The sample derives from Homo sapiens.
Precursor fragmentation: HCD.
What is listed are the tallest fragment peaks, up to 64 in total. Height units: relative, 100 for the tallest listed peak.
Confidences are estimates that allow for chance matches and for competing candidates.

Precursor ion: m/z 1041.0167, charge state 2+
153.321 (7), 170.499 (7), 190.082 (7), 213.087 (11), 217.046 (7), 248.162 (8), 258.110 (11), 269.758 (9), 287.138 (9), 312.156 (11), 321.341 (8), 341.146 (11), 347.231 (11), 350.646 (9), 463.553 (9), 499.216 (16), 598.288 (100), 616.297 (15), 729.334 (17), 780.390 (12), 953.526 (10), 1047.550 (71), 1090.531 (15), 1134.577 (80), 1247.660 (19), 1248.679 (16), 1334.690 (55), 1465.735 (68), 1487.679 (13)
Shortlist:
#1 SAQETVMSLSPMTEEIVTK | 90%
Mass error: +5.8 ppm; From protein: PiggyBac transposable element-derived protein 1 (PGBD1, Q96JS3); Species: Homo sapiens
Peak identities:
248.162,y2+
258.110,int. QE
287.138,b3+
347.231,y3+
499.216,b5-H2O+
598.288,b6-H2O+
616.297,b6+
729.334,b7-H2O+
1047.550,y9+
1134.577,y10+
1247.660,y11+
1334.690,y12+
1465.735,y13+